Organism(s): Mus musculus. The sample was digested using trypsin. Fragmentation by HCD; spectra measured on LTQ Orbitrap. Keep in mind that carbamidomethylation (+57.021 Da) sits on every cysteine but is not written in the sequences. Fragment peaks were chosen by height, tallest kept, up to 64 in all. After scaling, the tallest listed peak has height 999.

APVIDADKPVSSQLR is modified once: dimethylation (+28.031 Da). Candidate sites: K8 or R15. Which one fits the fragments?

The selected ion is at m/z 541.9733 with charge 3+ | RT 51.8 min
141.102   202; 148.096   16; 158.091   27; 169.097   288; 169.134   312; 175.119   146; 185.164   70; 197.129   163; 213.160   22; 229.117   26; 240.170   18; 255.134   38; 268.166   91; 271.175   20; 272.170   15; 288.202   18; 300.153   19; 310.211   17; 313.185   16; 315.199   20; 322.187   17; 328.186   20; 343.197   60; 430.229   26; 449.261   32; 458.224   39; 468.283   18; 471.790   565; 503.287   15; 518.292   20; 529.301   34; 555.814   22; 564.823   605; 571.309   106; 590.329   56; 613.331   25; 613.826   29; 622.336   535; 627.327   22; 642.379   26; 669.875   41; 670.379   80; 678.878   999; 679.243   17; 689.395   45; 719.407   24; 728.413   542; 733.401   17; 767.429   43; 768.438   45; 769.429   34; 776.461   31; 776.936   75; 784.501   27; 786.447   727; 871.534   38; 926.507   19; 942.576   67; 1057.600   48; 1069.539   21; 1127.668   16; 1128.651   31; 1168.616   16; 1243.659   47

Supporting ion data: y1 at 175.119, y5 at 590.329 and y7 at 786.447. Fit: K8, not R15. The modification is placed on K8, which gives APVIDADK(me2)PVSSQLR.

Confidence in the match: high
Assigned peaks: a2 (141.102), y1-NH3 (158.091), b2 (169.097), internal-PV-CO (169.134), y1 (175.119), internal-VI-CO (185.164), internal-PV (197.129), internal-VI (213.160), internal-ID (229.117), a3 (240.170), b3 (268.166), y2-NH3 (271.175), y2 (288.202), internal-IDA (300.153), internal-PVI (310.211), internal-VID (328.186), internal-ADK(me2) (343.197), internal-DADK(me2) (458.224), internal-DK(me2)PV (468.283), y8^2 (471.790), y14^3 (518.292), y9^2 (529.301), y10-H2O^2 (555.814), y10^2 (564.823), y5 (590.329), y11-H2O^2 (613.331), y11-NH3^2 (613.826), y11^2 (622.336), y12-H2O^2 (669.875), y12^2 (678.878), y6 (689.395), y13-H2O^2 (719.407), y13^2 (728.413), y7-H2O (768.438), y14^2 (776.936), y7 (786.447), y8 (942.576), y9 (1057.600), y11 (1243.659)